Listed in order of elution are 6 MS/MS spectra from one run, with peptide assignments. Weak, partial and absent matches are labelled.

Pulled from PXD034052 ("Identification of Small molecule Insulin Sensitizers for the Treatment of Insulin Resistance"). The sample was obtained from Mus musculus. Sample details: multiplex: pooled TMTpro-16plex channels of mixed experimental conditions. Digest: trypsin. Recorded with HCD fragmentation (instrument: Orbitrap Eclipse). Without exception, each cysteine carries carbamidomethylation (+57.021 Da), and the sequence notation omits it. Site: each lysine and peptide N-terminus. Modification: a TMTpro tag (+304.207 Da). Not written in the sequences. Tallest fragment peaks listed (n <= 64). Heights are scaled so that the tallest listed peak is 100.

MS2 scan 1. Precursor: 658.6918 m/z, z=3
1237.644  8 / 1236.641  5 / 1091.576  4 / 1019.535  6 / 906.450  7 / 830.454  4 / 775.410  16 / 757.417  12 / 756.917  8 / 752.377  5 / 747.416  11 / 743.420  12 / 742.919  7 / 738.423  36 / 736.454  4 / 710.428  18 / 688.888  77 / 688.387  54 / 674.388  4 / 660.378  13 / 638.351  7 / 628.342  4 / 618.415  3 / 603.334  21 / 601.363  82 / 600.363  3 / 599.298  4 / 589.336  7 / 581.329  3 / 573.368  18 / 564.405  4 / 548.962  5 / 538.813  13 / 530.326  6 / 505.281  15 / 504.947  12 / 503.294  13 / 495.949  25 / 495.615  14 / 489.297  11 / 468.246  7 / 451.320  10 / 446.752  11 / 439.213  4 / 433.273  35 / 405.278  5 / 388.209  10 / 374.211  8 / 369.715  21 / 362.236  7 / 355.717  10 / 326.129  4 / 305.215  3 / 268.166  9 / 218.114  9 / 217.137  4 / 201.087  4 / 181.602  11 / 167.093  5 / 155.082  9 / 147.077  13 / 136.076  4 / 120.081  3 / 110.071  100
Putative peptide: GAPAHPGLAELGHMLAQ (prob. 99%)
Error: +2.9 ppm | Explained intensity: 69% | Backbone bonds with an ion: 13 of 16 | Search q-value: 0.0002
Fragment annotation:
1237.644  8 = n/a / 1236.641  5 = y12 / 1091.576  4 = n/a / 1019.535  6 = n/a / 906.450  7 = n/a / 830.454  4 = n/a / 775.410  16 = n/a / 757.417  12 = b13 2+ M+1 / 756.917  8 = b13 2+ / 752.377  5 = y7-NH3 / 747.416  11 = n/a / 743.420  12 = n/a / 742.919  7 = n/a / 738.423  36 = b5 / 736.454  4 = n/a / 710.428  18 = a5 / 688.888  77 = b12 2+ M+1 / 688.387  54 = b12 2+ / 674.388  4 = n/a / 660.378  13 = n/a / 638.351  7 = n/a / 628.342  4 = n/a / 618.415  3 = n/a / 603.334  21 = b10 2+ / 601.363  82 = b4 / 600.363  3 = n/a / 599.298  4 = y5 / 589.336  7 = n/a / 581.329  3 = int PGLAEL / 573.368  18 = a4 / 564.405  4 = n/a / 548.962  5 = n/a / 538.813  13 = b9 2+ / 530.326  6 = b3 / 505.281  15 = n/a / 504.947  12 = n/a / 503.294  13 = b8 2+ / 495.949  25 = n/a / 495.615  14 = n/a / 489.297  11 = n/a / 468.246  7 = int PGLAE / 451.320  10 = n/a / 446.752  11 = b7 2+ / 439.213  4 = int LGHM / 433.273  35 = b2 / 405.278  5 = a2 / 388.209  10 = n/a / 374.211  8 = n/a / 369.715  21 = b5 2+ / 362.236  7 = b1 / 355.717  10 = n/a / 326.129  4 = int GHM / 305.215  3 = whole tag / 268.166  9 = int PGL / 218.114  9 = y2 / 217.137  4 = n/a / 201.087  4 = y2-NH3 / 181.602  11 = n/a / 167.093  5 = n/a / 155.082  9 = int PG / 147.077  13 = y1 / 136.076  4 = n/a / 120.081  3 = n/a / 110.071  100 = imm. H

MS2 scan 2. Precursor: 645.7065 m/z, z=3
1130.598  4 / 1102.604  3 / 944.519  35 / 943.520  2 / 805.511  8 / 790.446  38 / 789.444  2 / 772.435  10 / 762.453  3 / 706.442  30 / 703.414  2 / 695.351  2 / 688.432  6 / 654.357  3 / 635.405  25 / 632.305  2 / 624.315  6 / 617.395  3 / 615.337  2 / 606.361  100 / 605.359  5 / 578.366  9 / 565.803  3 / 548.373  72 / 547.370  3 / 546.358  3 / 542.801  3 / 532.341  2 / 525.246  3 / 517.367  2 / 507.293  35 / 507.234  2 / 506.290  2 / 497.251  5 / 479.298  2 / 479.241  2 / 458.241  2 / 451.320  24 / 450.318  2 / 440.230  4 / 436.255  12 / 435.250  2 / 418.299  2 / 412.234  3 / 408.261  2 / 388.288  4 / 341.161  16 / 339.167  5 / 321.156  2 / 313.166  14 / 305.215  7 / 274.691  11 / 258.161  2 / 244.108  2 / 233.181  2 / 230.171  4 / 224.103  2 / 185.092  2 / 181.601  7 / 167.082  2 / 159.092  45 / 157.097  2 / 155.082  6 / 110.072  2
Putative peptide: MAVPSPGWVASPK (prob. 99%)
Error: +1.6 ppm | Explained intensity: 85% | Backbone bonds with an ion: 11 of 12 | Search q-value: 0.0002
Fragment annotation:
1130.598  4 = b8 / 1102.604  3 = a8 / 944.519  35 = b7 / 943.520  2 = n/a / 805.511  8 = y5 / 790.446  38 = b5 / 789.444  2 = n/a / 772.435  10 = b5-H2O / 762.453  3 = a5 / 706.442  30 = y4 / 703.414  2 = b4 / 695.351  2 = n/a / 688.432  6 = y4-H2O / 654.357  3 = n/a / 635.405  25 = y3 / 632.305  2 = n/a / 624.315  6 = int PSPGWV / 617.395  3 = y3-H2O / 615.337  2 = n/a / 606.361  100 = b3 / 605.359  5 = n/a / 578.366  9 = a3 / 565.803  3 = n/a / 548.373  72 = y2 / 547.370  3 = n/a / 546.358  3 = n/a / 542.801  3 = n/a / 532.341  2 = n/a / 525.246  3 = int PSPGW / 517.367  2 = n/a / 507.293  35 = b2 / 507.234  2 = n/a / 506.290  2 = n/a / 497.251  5 = n/a / 479.298  2 = a2 / 479.241  2 = n/a / 458.241  2 = n/a / 451.320  24 = y1 / 450.318  2 = n/a / 440.230  4 = int PGWV / 436.255  12 = b1 / 435.250  2 = n/a / 418.299  2 = n/a / 412.234  3 = n/a / 408.261  2 = a1 / 388.288  4 = n/a / 341.161  16 = int PGW / 339.167  5 = int PSPG / 321.156  2 = n/a / 313.166  14 = n/a / 305.215  7 = whole tag / 274.691  11 = y2 2+ / 258.161  2 = n/a / 244.108  2 = int GW / 233.181  2 = n/a / 230.171  4 = n/a / 224.103  2 = n/a / 185.092  2 = int PS / 181.601  7 = n/a / 167.082  2 = int PS-H2O / 159.092  45 = imm. W / 157.097  2 = int PS-CO / 155.082  6 = int PG / 110.072  2 = n/a

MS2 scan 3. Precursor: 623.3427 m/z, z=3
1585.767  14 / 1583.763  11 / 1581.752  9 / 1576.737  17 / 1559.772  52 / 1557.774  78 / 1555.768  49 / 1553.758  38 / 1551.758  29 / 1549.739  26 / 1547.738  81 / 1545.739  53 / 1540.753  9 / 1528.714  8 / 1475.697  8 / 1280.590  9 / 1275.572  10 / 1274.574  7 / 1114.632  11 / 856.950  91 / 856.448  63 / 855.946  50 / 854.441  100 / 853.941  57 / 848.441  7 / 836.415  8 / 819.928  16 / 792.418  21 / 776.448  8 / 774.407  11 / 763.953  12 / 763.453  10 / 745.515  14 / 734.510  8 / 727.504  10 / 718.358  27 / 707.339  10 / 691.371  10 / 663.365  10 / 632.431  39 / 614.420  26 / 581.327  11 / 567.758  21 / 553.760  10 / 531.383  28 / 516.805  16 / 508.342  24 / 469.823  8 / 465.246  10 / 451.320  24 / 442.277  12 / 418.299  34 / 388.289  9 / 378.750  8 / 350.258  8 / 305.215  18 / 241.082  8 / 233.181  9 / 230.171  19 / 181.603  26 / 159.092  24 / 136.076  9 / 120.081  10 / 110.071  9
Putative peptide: CLEEFELLGK with a sodium ion in place of a proton (+21.982 Da); the site is not settled (prob. 40%)
Fragment annotation:
1585.767  14 = n/a / 1583.763  11 = n/a / 1581.752  9 = n/a / 1576.737  17 = n/a / 1559.772  52 = n/a / 1557.774  78 = n/a / 1555.768  49 = n/a / 1553.758  38 = n/a / 1551.758  29 = n/a / 1549.739  26 = n/a / 1547.738  81 = n/a / 1545.739  53 = n/a / 1540.753  9 = n/a / 1528.714  8 = n/a / 1475.697  8 = n/a / 1280.590  9 = n/a / 1275.572  10 = n/a / 1274.574  7 = n/a / 1114.632  11 = n/a / 856.950  91 = n/a / 856.448  63 = n/a / 855.946  50 = n/a / 854.441  100 = n/a / 853.941  57 = n/a / 848.441  7 = n/a / 836.415  8 = b4 / 819.928  16 = n/a / 792.418  21 = n/a / 776.448  8 = n/a / 774.407  11 = n/a / 763.953  12 = n/a / 763.453  10 = n/a / 745.515  14 = n/a / 734.510  8 = y4 / 727.504  10 = n/a / 718.358  27 = n/a / 707.339  10 = n/a / 691.371  10 = n/a / 663.365  10 = n/a / 632.431  39 = n/a / 614.420  26 = n/a / 581.327  11 = y7 2+ / 567.758  21 = n/a / 553.760  10 = n/a / 531.383  28 = n/a / 516.805  16 = y6 2+ / 508.342  24 = y2 / 469.823  8 = n/a / 465.246  10 = b1 / 451.320  24 = y1 / 442.277  12 = n/a / 418.299  34 = n/a / 388.289  9 = n/a / 378.750  8 = n/a / 350.258  8 = n/a / 305.215  18 = whole tag / 241.082  8 = n/a / 233.181  9 = n/a / 230.171  19 = n/a / 181.603  26 = n/a / 159.092  24 = n/a / 136.076  9 = n/a / 120.081  10 = imm. F / 110.071  9 = n/a

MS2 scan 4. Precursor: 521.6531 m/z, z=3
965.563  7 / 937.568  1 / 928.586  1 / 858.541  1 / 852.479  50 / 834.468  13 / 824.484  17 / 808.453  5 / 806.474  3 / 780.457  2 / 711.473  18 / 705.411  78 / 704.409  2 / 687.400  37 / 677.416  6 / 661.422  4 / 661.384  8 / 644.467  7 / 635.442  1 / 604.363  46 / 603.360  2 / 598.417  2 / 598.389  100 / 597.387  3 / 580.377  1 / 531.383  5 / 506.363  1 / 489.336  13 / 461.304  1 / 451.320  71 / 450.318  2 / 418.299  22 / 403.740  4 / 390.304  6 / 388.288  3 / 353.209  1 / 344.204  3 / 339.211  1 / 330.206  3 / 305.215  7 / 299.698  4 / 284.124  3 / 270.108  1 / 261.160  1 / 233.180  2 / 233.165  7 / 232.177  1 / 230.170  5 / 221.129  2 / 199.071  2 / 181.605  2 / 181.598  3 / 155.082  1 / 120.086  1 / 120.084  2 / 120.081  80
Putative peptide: IADTFLFK (prob. 99%)
Error: +0.6 ppm | Explained intensity: 87% | Backbone bonds with an ion: 7 of 7 | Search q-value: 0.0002
Fragment annotation:
965.563  7 = b6 / 937.568  1 = a6 / 928.586  1 = n/a / 858.541  1 = y4 / 852.479  50 = b5 / 834.468  13 = b5-H2O / 824.484  17 = a5 / 808.453  5 = n/a / 806.474  3 = n/a / 780.457  2 = n/a / 711.473  18 = y3 / 705.411  78 = b4 / 704.409  2 = n/a / 687.400  37 = b4-H2O / 677.416  6 = a4 / 661.422  4 = n/a / 661.384  8 = n/a / 644.467  7 = n/a / 635.442  1 = n/a / 604.363  46 = b3 / 603.360  2 = n/a / 598.417  2 = n/a / 598.389  100 = y2 / 597.387  3 = n/a / 580.377  1 = y2-H2O / 531.383  5 = n/a / 506.363  1 = n/a / 489.336  13 = b2 / 461.304  1 = n/a / 451.320  71 = y1 / 450.318  2 = n/a / 418.299  22 = b1 / 403.740  4 = n/a / 390.304  6 = a1 / 388.288  3 = n/a / 353.209  1 = n/a / 344.204  3 = n/a / 339.211  1 = n/a / 330.206  3 = n/a / 305.215  7 = whole tag / 299.698  4 = y2 2+ / 284.124  3 = n/a / 270.108  1 = n/a / 261.160  1 = int FL / 233.180  2 = n/a / 233.165  7 = int FL-CO / 232.177  1 = n/a / 230.170  5 = n/a / 221.129  2 = n/a / 199.071  2 = n/a / 181.605  2 = n/a / 181.598  3 = n/a / 155.082  1 = n/a / 120.086  1 = n/a / 120.084  2 = n/a / 120.081  80 = imm. F

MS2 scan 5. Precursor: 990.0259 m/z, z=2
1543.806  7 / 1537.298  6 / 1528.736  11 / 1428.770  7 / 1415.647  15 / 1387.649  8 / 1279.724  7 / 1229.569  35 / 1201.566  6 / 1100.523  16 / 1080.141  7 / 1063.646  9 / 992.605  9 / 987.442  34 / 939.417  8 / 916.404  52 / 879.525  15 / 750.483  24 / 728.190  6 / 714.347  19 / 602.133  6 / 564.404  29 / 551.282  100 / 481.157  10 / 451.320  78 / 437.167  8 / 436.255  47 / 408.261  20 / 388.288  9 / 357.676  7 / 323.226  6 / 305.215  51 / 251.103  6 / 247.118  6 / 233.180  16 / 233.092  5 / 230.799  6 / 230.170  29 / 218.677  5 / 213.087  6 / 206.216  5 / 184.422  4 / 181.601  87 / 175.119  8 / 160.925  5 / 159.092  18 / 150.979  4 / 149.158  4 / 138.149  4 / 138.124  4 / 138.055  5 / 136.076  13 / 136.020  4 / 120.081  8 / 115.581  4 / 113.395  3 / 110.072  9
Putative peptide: MN(deam)YSDAIEWLK (prob. 99%)
Error: +0.3 ppm | Explained intensity: 69% | Backbone bonds with an ion: 9 of 10 | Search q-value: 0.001
Fragment annotation:
1543.806  7 = y10 / 1537.298  6 = n/a / 1528.736  11 = b10 / 1428.770  7 = y9 / 1415.647  15 = b9 / 1387.649  8 = a9 / 1279.724  7 = n/a / 1229.569  35 = b8 / 1201.566  6 = a8 / 1100.523  16 = b7 / 1080.141  7 = n/a / 1063.646  9 = y6 / 992.605  9 = y5 / 987.442  34 = b6 / 939.417  8 = n/a / 916.404  52 = b5 / 879.525  15 = y4 / 750.483  24 = y3 / 728.190  6 = n/a / 714.347  19 = b3 / 602.133  6 = n/a / 564.404  29 = y2 / 551.282  100 = b2 / 481.157  10 = int N(deam)YSD / 451.320  78 = y1 / 437.167  8 = int YSDA / 436.255  47 = b1 / 408.261  20 = a1 / 388.288  9 = n/a / 357.676  7 = n/a / 323.226  6 = n/a / 305.215  51 = whole tag / 251.103  6 = int YS / 247.118  6 = n/a / 233.180  16 = n/a / 233.092  5 = int YS-H2O / 230.799  6 = n/a / 230.170  29 = n/a / 218.677  5 = n/a / 213.087  6 = n/a / 206.216  5 = n/a / 184.422  4 = n/a / 181.601  87 = n/a / 175.119  8 = n/a / 160.925  5 = n/a / 159.092  18 = imm. W / 150.979  4 = n/a / 149.158  4 = n/a / 138.149  4 = n/a / 138.124  4 = n/a / 138.055  5 = n/a / 136.076  13 = imm. Y / 136.020  4 = n/a / 120.081  8 = n/a / 115.581  4 = n/a / 113.395  3 = n/a / 110.072  9 = n/a

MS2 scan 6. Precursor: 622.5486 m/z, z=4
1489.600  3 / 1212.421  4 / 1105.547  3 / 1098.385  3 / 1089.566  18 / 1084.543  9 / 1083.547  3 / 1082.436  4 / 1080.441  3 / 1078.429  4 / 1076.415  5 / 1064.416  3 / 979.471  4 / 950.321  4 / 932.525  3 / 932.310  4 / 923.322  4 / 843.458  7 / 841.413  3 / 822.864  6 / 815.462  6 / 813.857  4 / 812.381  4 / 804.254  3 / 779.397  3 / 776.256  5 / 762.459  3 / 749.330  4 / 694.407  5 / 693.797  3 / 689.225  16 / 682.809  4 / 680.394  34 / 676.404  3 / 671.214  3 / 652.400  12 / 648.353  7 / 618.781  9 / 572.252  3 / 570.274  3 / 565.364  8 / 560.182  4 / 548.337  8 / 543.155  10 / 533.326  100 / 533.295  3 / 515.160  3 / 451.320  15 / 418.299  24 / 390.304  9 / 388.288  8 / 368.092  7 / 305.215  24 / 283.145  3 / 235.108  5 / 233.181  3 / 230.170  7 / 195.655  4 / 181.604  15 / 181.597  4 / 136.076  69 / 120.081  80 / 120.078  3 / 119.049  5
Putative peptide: IDFYFDENPYFENK plus a calcium ion in place of two protons (+37.947 Da), site not determined (prob. 90%)
Fragment annotation:
1489.600  3 = n/a / 1212.421  4 = n/a / 1105.547  3 = b6 / 1098.385  3 = n/a / 1089.566  18 = n/a / 1084.543  9 = n/a / 1083.547  3 = n/a / 1082.436  4 = n/a / 1080.441  3 = n/a / 1078.429  4 = n/a / 1076.415  5 = n/a / 1064.416  3 = n/a / 979.471  4 = n/a / 950.321  4 = n/a / 932.525  3 = n/a / 932.310  4 = n/a / 923.322  4 = n/a / 843.458  7 = b4 / 841.413  3 = n/a / 822.864  6 = y10 2+ / 815.462  6 = a4 / 813.857  4 = y10-H2O 2+ / 812.381  4 = n/a / 804.254  3 = n/a / 779.397  3 = n/a / 776.256  5 = n/a / 762.459  3 = n/a / 749.330  4 = y9 2+ / 694.407  5 = y3 / 693.797  3 = n/a / 689.225  16 = n/a / 682.809  4 = y8-H2O 2+ / 680.394  34 = b3 / 676.404  3 = n/a / 671.214  3 = n/a / 652.400  12 = a3 / 648.353  7 = n/a / 618.781  9 = n/a / 572.252  3 = n/a / 570.274  3 = n/a / 565.364  8 = y2 / 560.182  4 = n/a / 548.337  8 = y2-NH3 / 543.155  10 = n/a / 533.326  100 = b2 / 533.295  3 = n/a / 515.160  3 = n/a / 451.320  15 = y1 / 418.299  24 = b1 / 390.304  9 = a1 / 388.288  8 = n/a / 368.092  7 = n/a / 305.215  24 = whole tag / 283.145  3 = n/a / 235.108  5 = n/a / 233.181  3 = n/a / 230.170  7 = n/a / 195.655  4 = n/a / 181.604  15 = n/a / 181.597  4 = n/a / 136.076  69 = imm. Y / 120.081  80 = imm. F / 120.078  3 = n/a / 119.049  5 = n/a